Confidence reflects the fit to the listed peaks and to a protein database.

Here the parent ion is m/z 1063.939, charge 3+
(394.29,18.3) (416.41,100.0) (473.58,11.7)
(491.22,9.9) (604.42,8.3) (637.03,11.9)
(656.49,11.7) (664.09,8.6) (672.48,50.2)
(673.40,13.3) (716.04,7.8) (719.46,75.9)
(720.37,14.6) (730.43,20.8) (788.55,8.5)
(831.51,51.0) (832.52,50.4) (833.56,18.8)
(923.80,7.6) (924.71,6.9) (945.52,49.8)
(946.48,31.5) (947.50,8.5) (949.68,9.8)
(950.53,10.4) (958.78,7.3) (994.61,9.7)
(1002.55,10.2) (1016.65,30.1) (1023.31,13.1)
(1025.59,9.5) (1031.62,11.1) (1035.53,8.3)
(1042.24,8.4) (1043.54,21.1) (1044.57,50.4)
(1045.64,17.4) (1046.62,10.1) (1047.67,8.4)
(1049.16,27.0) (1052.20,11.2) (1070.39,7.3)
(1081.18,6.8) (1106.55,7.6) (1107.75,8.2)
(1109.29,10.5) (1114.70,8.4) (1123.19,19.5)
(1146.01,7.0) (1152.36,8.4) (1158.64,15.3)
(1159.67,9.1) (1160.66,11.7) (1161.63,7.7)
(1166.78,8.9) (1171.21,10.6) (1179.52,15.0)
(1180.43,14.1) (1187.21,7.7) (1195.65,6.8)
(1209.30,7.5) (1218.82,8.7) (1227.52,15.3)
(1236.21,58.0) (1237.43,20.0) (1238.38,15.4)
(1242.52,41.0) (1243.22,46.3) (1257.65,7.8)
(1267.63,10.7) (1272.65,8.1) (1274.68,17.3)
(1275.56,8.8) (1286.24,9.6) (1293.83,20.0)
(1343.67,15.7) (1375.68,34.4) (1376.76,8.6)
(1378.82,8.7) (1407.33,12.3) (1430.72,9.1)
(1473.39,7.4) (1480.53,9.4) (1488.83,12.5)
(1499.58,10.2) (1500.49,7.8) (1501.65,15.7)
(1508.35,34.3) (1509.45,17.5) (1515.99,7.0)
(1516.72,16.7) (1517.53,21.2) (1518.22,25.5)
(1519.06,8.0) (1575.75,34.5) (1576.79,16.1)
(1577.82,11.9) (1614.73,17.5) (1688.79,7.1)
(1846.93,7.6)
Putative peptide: (tmt)-FGGIDILVNNASAISLTNTLDTPTK(tmt)R
Probability correct: 99%
Other contenders: none found
Mods: a TMT 6/10/11-plex tag on the N-terminus and a TMT 6/10/11-plex tag on K25; Chemical formula: C135[13C]8H239N35[15N]2O44; Calculated mass: 3188.7811 Da; Share of listed intensity explained: 53%; Bond coverage: 21 of 25; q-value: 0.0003
Ion assignments:
416.41: y5^2+
719.46: b5
1236.21: y21^2+
831.51: y5
1044.57: b8
945.52: b7
1575.75: y12
1375.68: y10
1508.35: b25^2+
946.48: y6
1016.65: y17^2+
730.43: y4
1293.83: y22^2+
1123.19: y19^2+
1614.73: b14
1045.64: b8 13C
1274.68: y9
1576.79: y12 13C
1343.67: b11
1501.65: b13
1158.64: b9
720.37: b5 13C
1488.83: y11
1407.33: y25^2+
1160.66: y8
491.22: b3
949.68: b17-H2O^2+
1430.72: b12
1159.67: b9 13C
1275.56: y9 13C
1378.82: y24^2+
1376.76: y10 13C
788.55: y12^2+
947.50: y6 13C
604.42: b4
1272.65: b10
1257.65: y9-NH3
1161.63: y8 13C
1846.93: y15
923.80: y15^2+
958.78: b17^2+
1688.79: y13

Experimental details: The material is from Mus musculus. Proteolysis: trypsin. The instrument was LTQ Orbitrap Velos, and the fragmentation method was CID. Fragments were measured at unit resolution, so match them within 0.5 m/z.